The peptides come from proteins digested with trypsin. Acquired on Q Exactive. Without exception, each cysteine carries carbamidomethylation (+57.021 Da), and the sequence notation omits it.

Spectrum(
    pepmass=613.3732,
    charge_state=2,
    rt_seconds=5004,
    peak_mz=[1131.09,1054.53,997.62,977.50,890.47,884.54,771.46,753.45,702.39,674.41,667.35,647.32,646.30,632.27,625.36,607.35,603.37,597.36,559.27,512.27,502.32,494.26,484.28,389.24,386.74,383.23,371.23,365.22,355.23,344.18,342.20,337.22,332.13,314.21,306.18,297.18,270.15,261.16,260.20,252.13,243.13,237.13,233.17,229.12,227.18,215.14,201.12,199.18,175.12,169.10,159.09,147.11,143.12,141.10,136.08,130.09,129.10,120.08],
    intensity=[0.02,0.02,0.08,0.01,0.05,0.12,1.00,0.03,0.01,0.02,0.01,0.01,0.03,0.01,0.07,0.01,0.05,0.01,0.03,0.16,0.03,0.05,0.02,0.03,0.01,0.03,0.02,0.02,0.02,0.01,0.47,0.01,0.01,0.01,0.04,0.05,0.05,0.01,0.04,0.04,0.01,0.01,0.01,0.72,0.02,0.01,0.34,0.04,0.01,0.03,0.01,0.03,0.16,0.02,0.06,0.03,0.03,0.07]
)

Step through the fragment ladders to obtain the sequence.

The precursor m/z of 613.3732 at charge 2+ translates to a neutral mass of 1224.732 Da.

Take water plus a proton (19.018) as the start and read the y series from the C-terminus:
y1 147.11: +128.09 = K
y2 260.20: +113.09 = L/I
y3 389.24: +129.04 = E
y4 502.32: +113.08 = L/I
y5 603.37: +101.05 = T
y6 674.41: +71.04 = A
y7 771.46: +97.05 = P
y8 884.54: +113.08 = L/I
y9 997.62: +113.08 = L/I
From: last y ion; to: whole peptide (MH+); difference: 228.12 = a gap that may be D + L/I, or E + V (this step gives no order)

For the b series, read from the N-terminus and start from a proton (1.007):
b2 229.12: +228.11 = a gap that may be D + L/I, or E + V, or M + P (this step gives no order)
b3 342.20: +113.08 = L/I

Together the steps give {228.11}LLPATLELK, with each open stretch written as its mass. Leu and Ile weigh the same, so both are written L.

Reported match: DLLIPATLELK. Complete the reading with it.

228.11: DL, 228.111 by calculation
The whole peptide comes to 1224.733 Da, against 1224.732 measured.

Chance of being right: 99%
Fragment assignments: y1-H2O = 129.10; y1-NH3 = 130.09; PA-CO internal = 141.10; y1 = 147.11; PA internal = 169.10; LL-CO internal = 199.18; a2 = 201.12; TL internal = 215.14; LL internal = 227.18; b2 = 229.12; LE internal = 243.13; PAT-H2O internal = 252.13; y2 = 260.20; PAT internal = 270.15; a3 = 314.21; b3 = 342.20; TLE internal = 344.18; y3-H2O = 371.23; IPAT internal = 383.23; y3 = 389.24; y4 = 502.32; PATLE internal = 512.27; y5 = 603.37; PATLEL internal = 625.36; y6 = 674.41; y7-H2O = 753.45; y7 = 771.46; y8 = 884.54; y9 = 997.62